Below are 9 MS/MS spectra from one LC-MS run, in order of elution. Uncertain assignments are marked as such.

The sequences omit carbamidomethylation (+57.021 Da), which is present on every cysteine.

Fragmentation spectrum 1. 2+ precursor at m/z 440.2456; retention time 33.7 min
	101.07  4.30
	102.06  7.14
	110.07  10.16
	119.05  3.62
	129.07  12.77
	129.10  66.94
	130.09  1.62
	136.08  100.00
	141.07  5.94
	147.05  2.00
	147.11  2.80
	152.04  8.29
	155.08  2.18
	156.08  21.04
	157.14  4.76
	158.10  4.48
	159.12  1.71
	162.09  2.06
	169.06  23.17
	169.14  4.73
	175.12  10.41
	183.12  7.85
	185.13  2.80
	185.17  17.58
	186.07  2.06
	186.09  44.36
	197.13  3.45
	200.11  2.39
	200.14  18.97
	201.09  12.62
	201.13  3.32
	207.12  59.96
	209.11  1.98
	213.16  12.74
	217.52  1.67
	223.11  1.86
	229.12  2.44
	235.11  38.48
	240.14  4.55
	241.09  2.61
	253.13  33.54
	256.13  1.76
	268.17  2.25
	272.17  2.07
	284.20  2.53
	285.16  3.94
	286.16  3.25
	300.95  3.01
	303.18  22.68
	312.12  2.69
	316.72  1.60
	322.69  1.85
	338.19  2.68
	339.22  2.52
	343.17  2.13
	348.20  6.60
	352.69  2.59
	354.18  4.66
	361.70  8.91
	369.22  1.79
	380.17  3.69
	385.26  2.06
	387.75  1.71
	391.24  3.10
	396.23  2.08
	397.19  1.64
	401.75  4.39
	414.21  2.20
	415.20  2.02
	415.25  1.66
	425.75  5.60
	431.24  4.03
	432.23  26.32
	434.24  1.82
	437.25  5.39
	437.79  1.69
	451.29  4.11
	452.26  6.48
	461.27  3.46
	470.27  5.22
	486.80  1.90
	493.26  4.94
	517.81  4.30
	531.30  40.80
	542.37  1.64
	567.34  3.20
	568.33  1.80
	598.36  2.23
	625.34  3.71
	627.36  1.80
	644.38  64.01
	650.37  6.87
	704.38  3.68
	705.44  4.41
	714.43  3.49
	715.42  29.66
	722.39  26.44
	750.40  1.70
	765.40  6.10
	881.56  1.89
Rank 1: YALVEQR with an M+1 precursor 99%
Molecular formula: C39H63N11O12
Peak annotations: 175.12 is y1 | 303.18 is y2 | 432.23 is y3 | 531.30 is y4 | 644.38 is y5 | 322.69 is y5 2+ | 715.42 is y6 | 235.11 is b2 | 348.20 is b3 | 158.10 is y1-NH3 | 286.16 is y2-NH3 | 414.21 is y3-H2O | 415.20 is y3-NH3 | 627.36 is y5-NH3 | 207.12 is a2 | 431.24 is p-NH3 2+ | 157.14 is AL-CO internal | 185.13 is AL internal | 185.17 is LV-CO internal | 201.13 is VE-CO internal | 213.16 is LV internal | 229.12 is VE internal | 284.20 is ALV internal | 470.27 is LVEQ internal | 101.07 is immonium Q | 102.06 is immonium E | 136.08 is immonium Y

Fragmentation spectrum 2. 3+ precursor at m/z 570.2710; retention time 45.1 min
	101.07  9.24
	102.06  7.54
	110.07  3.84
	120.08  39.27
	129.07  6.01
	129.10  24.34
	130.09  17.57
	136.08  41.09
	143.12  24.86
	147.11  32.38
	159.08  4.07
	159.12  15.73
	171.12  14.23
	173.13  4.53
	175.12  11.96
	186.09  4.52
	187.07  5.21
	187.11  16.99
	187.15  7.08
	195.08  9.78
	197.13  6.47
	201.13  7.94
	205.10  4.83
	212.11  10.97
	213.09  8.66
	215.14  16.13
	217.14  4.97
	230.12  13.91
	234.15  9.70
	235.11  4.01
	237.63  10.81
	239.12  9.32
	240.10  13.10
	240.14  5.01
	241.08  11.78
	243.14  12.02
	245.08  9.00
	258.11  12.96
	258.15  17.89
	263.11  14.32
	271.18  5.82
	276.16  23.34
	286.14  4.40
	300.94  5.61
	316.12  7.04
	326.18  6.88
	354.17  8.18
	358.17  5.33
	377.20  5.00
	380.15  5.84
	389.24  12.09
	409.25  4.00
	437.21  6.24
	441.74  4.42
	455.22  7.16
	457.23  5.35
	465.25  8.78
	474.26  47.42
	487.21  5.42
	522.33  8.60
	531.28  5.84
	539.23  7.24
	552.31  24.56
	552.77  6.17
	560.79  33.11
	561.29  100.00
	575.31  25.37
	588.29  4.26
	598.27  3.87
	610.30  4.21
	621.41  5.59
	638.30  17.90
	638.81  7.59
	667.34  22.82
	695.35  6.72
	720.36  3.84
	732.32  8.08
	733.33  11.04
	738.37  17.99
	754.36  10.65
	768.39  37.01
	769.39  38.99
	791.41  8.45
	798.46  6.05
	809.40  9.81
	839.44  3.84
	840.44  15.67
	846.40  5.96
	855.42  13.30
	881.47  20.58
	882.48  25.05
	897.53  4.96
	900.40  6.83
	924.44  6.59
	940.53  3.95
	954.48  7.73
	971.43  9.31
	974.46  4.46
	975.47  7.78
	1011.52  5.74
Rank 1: THN[Deamidated]QGVFDAYTPAMR 85%; alternatively THNQ[Deamidated]GVFDAYTPAMR 10%
Same sequence; the site is what is uncertain.
Molecular formula: C74H109N21O24S
Peak annotations (best match): 175.12 is y1 | 377.20 is y3 | 474.26 is y4 | 237.63 is y4 2+ | 575.31 is y5 | 738.37 is y6 | 809.40 is y7 | 924.44 is y8 | 239.12 is b2 | 539.23 is b5 | 638.30 is b6 | 900.40 is b8 | 971.43 is b9 | 457.23 is y4-NH3 | 720.36 is y6-H2O | 610.30 is a6 | 101.07 is immonium Q | 110.07 is immonium H | 120.08 is immonium F | 136.08 is immonium Y

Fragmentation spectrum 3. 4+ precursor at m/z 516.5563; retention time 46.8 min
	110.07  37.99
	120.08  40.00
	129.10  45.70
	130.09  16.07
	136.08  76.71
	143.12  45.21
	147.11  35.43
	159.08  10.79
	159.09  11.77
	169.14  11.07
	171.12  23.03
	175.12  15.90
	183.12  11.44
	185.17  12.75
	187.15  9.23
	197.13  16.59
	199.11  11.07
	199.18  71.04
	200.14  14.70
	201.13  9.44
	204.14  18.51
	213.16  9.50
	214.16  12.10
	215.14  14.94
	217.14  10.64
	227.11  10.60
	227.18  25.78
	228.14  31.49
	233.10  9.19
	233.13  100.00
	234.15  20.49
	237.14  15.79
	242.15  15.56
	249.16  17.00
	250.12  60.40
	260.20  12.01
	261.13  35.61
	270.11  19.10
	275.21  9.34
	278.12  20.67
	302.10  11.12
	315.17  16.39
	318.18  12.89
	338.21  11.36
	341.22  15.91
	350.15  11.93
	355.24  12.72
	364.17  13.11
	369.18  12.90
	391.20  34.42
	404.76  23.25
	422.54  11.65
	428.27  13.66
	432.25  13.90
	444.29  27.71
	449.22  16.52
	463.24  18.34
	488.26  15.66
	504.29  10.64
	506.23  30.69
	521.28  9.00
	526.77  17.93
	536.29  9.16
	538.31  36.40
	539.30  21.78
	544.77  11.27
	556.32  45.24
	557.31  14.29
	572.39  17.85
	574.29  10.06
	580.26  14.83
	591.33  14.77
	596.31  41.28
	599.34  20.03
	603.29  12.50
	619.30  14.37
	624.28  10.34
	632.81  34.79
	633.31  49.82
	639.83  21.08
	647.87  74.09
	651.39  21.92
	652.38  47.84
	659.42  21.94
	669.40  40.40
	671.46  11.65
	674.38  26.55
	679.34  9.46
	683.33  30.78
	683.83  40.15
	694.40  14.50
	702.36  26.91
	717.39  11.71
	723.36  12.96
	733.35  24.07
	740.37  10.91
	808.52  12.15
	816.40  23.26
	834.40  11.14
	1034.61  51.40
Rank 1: QILSNIVPYPEHVKPISK with an M+1 precursor 99%
Molecular formula: C96H156N24O26
Peak annotations: 147.11 is y1 | 234.15 is y2 | 444.29 is y4 | 572.39 is y5 | 671.46 is y6 | 808.52 is y7 | 404.76 is y7 2+ | 1034.61 is y9 | 599.34 is y10 2+ | 647.87 is y11 2+ | 432.25 is y11 3+ | 242.15 is b2 | 355.24 is b3 | 556.32 is b5 | 669.40 is b6 | 129.10 is y1-H2O | 130.09 is y1-NH3 | 338.21 is b3-NH3 | 538.31 is b5-H2O | 651.39 is b6-H2O | 652.38 is b6-NH3 | 214.16 is a2 | 315.17 is LSN internal | 364.17 is PEH internal | 463.24 is PEHV internal | 591.33 is PEHVK internal | 624.28 is PYPEH internal | 723.36 is PYPEHV internal | 110.07 is immonium H | 136.08 is immonium Y

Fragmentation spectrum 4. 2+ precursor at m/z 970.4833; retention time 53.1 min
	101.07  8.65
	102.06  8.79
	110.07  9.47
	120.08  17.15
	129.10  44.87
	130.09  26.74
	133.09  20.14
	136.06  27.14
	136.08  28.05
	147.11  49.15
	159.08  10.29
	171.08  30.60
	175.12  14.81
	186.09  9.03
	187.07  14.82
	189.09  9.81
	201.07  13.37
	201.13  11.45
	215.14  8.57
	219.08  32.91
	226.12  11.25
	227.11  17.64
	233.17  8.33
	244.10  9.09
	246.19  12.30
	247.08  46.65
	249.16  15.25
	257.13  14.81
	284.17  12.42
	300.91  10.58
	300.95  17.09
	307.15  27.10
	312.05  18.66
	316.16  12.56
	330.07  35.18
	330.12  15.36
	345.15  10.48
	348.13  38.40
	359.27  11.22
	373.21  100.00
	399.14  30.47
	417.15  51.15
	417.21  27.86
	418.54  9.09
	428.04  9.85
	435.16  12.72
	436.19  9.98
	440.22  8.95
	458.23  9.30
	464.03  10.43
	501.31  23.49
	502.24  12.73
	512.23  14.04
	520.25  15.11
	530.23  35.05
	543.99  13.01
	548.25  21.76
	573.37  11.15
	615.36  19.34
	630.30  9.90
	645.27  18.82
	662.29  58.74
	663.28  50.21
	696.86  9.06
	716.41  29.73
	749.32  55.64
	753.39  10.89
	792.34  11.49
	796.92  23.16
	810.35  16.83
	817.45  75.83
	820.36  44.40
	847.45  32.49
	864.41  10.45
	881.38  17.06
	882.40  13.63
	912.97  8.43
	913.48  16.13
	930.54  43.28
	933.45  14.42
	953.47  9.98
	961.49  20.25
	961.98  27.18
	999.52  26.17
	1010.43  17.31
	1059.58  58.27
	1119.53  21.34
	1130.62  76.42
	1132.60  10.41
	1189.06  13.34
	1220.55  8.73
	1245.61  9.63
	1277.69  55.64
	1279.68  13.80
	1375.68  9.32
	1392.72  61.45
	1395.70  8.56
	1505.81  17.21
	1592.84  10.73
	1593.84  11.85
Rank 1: N[Deamidated]MTSLDFAEITTNKPEK 99%
Molecular formula: C83H134N20O31S
Peak annotations: 147.11 is y1 | 373.21 is y3 | 501.31 is y4 | 615.36 is y5 | 716.41 is y6 | 817.45 is y7 | 930.54 is y8 | 1059.58 is y9 | 1130.62 is y10 | 1277.69 is y11 | 1392.72 is y12 | 696.86 is y12 2+ | 1505.81 is y13 | 1592.84 is y14 | 796.92 is y14 2+ | 847.45 is y15 2+ | 912.97 is y16 2+ | 247.08 is b2 | 348.13 is b3 | 435.16 is b4 | 548.25 is b5 | 663.28 is b6 | 810.35 is b7 | 881.38 is b8 | 1010.43 is b9 | 129.10 is y1-H2O | 130.09 is y1-NH3 | 1375.68 is y12-NH3 | 330.12 is b3-H2O | 417.15 is b4-H2O | 530.23 is b5-H2O | 645.27 is b6-H2O | 792.34 is b7-H2O | 219.08 is a2 | 520.25 is a5 | 961.49 is p-H2O 2+ | 961.98 is p-NH3 2+ | 171.08 is TS-H2O internal | 189.09 is TS internal | 201.13 is SL internal | 215.14 is IT internal | 227.11 is PE internal | 316.16 is SLD internal | 417.21 is TSLD internal | 102.06 is immonium E | 120.08 is immonium F | 913.48 is y16 2+ M+1 | 1593.84 is y14 M+1

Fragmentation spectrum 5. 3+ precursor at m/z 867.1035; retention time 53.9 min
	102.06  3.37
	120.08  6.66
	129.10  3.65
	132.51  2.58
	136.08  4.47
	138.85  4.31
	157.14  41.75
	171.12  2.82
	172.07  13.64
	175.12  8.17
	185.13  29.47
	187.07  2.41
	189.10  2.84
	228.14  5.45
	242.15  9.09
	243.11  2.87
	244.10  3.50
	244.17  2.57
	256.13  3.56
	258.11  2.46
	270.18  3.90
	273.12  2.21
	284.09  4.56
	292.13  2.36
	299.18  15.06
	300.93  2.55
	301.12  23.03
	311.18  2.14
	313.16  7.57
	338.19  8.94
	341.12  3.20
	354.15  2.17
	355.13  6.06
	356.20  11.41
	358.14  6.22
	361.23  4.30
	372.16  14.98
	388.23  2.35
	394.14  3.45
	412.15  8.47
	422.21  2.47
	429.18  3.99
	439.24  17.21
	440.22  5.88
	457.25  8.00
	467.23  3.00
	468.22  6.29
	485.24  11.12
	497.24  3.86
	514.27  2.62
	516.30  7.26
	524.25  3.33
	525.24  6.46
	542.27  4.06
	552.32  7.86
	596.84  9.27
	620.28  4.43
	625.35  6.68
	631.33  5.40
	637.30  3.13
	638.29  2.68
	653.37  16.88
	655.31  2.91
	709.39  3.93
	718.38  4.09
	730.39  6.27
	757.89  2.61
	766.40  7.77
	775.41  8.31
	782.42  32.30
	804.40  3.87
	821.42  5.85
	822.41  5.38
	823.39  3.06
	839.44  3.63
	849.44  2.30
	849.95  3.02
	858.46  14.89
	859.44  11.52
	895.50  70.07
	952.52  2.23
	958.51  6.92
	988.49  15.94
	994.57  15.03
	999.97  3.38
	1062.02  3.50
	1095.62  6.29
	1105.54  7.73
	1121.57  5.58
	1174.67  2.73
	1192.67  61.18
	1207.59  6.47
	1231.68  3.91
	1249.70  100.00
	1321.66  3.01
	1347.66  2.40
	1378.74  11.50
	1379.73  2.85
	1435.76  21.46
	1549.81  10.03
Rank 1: ALGFSFPDNAEKEAYVEVDQGGVR with an M+1 precursor 99%
Molecular formula: C115H172N30O39
Peak annotations: 175.12 is y1 | 388.23 is y4 | 516.30 is y5 | 631.33 is y6 | 730.39 is y7 | 859.44 is y8 | 958.51 is y9 | 1121.57 is y10 | 1321.66 is y12 | 988.49 is y18 2+ | 1062.02 is y19 2+ | 1105.54 is y20 2+ | 1207.59 is y22 2+ | 185.13 is b2 | 242.15 is b3 | 157.14 is a2 | 102.06 is immonium E | 120.08 is immonium F | 136.08 is immonium Y

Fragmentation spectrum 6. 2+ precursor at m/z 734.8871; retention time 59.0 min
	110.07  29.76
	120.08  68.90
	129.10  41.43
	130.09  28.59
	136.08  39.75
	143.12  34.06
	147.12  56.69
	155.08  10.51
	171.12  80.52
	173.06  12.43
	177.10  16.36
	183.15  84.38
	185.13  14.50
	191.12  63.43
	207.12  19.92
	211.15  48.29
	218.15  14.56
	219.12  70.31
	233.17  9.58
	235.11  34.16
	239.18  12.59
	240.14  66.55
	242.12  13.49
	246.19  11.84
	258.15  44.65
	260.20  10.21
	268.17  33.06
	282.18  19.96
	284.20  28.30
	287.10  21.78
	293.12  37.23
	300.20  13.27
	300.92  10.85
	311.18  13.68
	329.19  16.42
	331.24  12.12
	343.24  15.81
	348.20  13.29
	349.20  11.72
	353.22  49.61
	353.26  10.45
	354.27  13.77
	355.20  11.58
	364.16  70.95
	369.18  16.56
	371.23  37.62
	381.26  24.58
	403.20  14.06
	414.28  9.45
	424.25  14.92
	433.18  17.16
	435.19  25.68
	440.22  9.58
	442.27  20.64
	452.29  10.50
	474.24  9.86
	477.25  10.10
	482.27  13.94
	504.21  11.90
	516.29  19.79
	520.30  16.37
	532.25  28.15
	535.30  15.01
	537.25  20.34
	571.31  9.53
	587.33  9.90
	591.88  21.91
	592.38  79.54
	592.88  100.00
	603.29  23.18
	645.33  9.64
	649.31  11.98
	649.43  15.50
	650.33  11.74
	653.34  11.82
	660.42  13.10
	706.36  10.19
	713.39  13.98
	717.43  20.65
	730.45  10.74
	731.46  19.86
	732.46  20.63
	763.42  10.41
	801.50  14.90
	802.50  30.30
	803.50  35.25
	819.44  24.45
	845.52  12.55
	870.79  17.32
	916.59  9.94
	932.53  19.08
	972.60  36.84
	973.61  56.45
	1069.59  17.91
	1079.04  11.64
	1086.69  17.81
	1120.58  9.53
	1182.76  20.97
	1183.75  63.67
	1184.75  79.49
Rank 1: [Carbamyl]-ENIHIILEDMAK 35%
Peak annotations: 147.12 is y1 | 218.15 is y2 | 349.20 is y3 | 706.36 is y6 | 819.44 is y7 | 932.53 is y8 | 1069.59 is y9 | 535.30 is y9 2+ | 173.06 is b1 | 287.10 is b2 | 537.25 is b4 | 650.33 is b5 | 763.42 is b6 | 1120.58 is b9 | 129.10 is y1-H2O | 130.09 is y1-NH3 | 110.07 is immonium H

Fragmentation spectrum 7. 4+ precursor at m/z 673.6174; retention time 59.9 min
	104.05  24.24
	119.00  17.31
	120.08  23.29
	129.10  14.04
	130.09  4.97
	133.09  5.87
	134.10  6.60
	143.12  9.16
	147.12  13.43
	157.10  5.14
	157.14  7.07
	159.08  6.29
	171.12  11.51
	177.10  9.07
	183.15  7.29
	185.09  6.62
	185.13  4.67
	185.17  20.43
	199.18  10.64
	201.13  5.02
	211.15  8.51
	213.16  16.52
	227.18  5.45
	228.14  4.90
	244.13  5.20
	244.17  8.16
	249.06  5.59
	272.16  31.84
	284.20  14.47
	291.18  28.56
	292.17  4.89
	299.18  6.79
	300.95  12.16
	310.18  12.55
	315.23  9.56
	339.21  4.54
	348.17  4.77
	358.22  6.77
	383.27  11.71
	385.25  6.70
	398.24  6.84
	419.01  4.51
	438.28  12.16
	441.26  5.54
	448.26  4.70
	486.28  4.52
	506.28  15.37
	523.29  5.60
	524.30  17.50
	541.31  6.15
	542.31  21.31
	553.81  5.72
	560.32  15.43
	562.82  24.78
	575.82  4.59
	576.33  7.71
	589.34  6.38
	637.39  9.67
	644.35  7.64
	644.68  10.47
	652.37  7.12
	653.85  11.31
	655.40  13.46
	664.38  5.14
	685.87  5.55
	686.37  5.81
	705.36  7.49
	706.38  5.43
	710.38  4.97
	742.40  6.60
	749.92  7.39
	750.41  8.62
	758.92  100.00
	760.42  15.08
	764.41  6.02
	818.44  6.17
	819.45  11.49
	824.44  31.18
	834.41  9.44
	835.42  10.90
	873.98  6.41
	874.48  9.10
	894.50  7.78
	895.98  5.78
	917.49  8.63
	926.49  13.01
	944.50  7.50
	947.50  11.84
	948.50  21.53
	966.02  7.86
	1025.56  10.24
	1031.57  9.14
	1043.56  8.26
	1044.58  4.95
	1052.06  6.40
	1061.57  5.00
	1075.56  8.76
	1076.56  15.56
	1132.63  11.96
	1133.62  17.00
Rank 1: TGILGFGGGPSVMPLFQHEIVDKYK with an M+1 precursor 99%
Molecular formula: C125H192N30O34S
Peak annotations: 147.12 is y1 | 310.18 is y2 | 438.28 is y3 | 652.37 is y5 | 894.50 is y7 | 1031.57 is y8 | 653.85 is y10 2+ | 710.38 is y11 2+ | 758.92 is y12 2+ | 506.28 is y12 3+ | 824.44 is y13 2+ | 873.98 is y14 2+ | 917.49 is y15 2+ | 966.02 is y16 2+ | 644.35 is y16 3+ | 159.08 is b2 | 272.16 is b3 | 385.25 is b4 | 589.34 is b6 | 760.42 is b9 | 944.50 is b11 | 1043.56 is b12 | 129.10 is y1-H2O | 130.09 is y1-NH3 | 749.92 is y12-H2O 2+ | 750.41 is y12-NH3 2+ | 742.40 is b9-H2O | 926.49 is b11-H2O | 1025.56 is b12-H2O | 244.17 is a3 | 284.20 is GIL internal | 358.22 is PLF internal | 441.26 is VMPL internal | 486.28 is PLFQ internal | 104.05 is immonium M | 120.08 is immonium F | 644.68 is y16 3+ M+1 | 874.48 is y14 2+ M+1

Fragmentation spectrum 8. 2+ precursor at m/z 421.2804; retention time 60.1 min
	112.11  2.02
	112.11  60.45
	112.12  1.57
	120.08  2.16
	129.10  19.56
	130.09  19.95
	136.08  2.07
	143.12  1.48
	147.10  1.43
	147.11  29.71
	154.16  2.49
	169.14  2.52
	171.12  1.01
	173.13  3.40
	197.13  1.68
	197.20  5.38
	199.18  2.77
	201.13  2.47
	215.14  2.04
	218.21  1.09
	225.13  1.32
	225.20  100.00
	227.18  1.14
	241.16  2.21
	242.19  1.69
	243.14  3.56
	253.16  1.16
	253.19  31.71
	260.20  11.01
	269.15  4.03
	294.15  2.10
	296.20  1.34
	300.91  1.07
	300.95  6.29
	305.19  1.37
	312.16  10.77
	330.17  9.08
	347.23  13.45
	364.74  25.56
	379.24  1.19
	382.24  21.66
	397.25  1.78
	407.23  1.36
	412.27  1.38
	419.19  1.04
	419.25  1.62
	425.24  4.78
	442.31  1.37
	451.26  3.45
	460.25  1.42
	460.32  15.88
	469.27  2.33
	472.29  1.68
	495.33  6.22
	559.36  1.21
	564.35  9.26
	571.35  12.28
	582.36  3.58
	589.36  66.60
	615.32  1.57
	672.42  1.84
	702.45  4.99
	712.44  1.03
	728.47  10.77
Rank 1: [Delta:H(2)C(2)]-LLELSIK 80%
Peak annotations: 147.11 is y1 | 260.20 is y2 | 347.23 is y3 | 460.32 is y4 | 589.36 is y5 | 702.45 is y6 | 253.19 is b2 | 382.24 is b3 | 495.33 is b4 | 582.36 is b5 | 129.10 is y1-H2O | 130.09 is y1-NH3 | 242.19 is y2-H2O | 442.31 is y4-H2O | 571.35 is y5-H2O | 564.35 is b5-H2O | 112.11 is a1 | 225.20 is a2 | 412.27 is p-H2O 2+ | 173.13 is LS-CO internal | 201.13 is LS internal | 215.14 is LE-CO internal | 225.13 is LE-H2O internal | 243.14 is LE internal | 312.16 is ELS-H2O internal | 330.17 is ELS internal

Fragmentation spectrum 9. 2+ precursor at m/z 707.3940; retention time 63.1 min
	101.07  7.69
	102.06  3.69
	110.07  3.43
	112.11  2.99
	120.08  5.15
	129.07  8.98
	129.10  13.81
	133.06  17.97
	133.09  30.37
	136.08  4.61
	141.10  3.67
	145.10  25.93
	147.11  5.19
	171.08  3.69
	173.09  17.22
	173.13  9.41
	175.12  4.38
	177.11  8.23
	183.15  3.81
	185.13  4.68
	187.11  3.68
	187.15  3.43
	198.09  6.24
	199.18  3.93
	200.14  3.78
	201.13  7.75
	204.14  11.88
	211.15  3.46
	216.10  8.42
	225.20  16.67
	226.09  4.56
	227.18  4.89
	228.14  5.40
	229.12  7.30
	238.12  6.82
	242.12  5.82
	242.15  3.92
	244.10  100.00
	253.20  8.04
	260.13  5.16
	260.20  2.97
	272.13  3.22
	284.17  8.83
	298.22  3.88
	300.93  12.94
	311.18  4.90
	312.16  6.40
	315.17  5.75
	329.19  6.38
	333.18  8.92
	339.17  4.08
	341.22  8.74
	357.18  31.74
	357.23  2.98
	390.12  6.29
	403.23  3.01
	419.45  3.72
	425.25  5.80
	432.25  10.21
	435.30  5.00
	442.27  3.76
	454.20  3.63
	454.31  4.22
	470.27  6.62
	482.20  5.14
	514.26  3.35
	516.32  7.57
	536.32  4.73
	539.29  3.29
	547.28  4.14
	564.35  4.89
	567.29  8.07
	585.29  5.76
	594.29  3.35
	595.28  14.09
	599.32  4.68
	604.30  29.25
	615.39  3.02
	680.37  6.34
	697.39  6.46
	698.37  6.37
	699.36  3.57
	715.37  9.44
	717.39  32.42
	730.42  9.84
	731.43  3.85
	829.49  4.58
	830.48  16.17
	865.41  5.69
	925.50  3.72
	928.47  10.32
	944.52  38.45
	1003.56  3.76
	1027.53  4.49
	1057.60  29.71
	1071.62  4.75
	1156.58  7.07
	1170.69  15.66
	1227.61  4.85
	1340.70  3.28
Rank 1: N[Deamidated]QILNIIGDVEGK 90%; alternatively NQ[Deamidated]ILNIIGDVEGK 10%
Same sequence; the site is what is uncertain.
Molecular formula: C61H104N16O22
Peak annotations (best match): 147.11 is y1 | 204.14 is y2 | 333.18 is y3 | 432.25 is y4 | 547.28 is y5 | 604.30 is y6 | 717.39 is y7 | 830.48 is y8 | 944.52 is y9 | 1057.60 is y10 | 1170.69 is y11 | 244.10 is b2 | 357.18 is b3 | 470.27 is b4 | 697.39 is b6 | 129.10 is y1-H2O | 187.11 is y2-NH3 | 315.17 is y3-H2O | 226.09 is b2-H2O | 339.17 is b3-H2O | 567.29 is b5-NH3 | 680.37 is b6-NH3 | 216.10 is a2 | 329.19 is a3 | 199.18 is IL-CO internal | 200.14 is LN-CO internal | 201.13 is VE-CO internal | 227.18 is IL internal | 228.14 is LN internal | 229.12 is VE internal | 242.15 is QI internal | 272.13 is GDV internal | 341.22 is ILN internal | 454.31 is ILNI internal | 101.07 is immonium Q | 102.06 is immonium E

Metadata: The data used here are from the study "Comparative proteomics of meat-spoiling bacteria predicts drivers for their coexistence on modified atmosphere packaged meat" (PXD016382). Experimental condition: material: bacterial cells; medium: meat simulation medium; time: exponential growth phase. Peptides were generated by digestion with trypsin. Mass spectrometer: Q Exactive HF-X. Fragmentation method: HCD.